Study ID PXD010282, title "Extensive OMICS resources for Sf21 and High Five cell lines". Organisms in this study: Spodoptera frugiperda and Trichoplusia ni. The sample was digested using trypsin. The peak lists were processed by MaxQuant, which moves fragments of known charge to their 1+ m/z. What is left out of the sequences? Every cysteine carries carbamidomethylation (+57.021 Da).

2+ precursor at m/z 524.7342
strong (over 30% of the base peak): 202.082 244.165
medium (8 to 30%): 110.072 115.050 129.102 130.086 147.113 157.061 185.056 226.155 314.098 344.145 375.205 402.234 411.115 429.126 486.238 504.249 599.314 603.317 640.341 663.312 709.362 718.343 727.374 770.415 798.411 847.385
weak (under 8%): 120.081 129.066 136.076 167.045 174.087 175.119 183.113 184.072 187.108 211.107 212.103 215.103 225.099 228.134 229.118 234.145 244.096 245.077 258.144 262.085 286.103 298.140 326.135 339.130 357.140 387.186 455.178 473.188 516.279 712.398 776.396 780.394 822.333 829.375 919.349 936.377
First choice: SNEDVEMPK, probability 0.99
Chemical formula: C42H69N11O18S; Monoisotopic mass: 1047.4543 Da; Precursor error: -0.4 ppm; Order not shown by the fragments: S1-N2
Peak annotations:
  129.10 y1-H2O
  130.09 y1-NH3
  147.11 y1
  174.09 a2
  184.07 b2-H2O
  185.06 b2-NH3
  187.11 internal-DV-CO
  202.08 b2
  211.11 internal-VE-H2O
  215.10 internal-DV
  226.16 y2-H2O
  229.12 internal-VE
  244.17 y2
  245.08 internal-ED
  314.10 b3-NH3
  326.14 internal-EDV-H2O
  344.15 internal-EDV
  375.21 y3
  429.13 b4-NH3
  473.19 internal-EDVE
  486.24 y4-H2O
  504.25 y4
  603.32 y5
  718.34 y6
  829.38 y7-H2O
  847.39 y7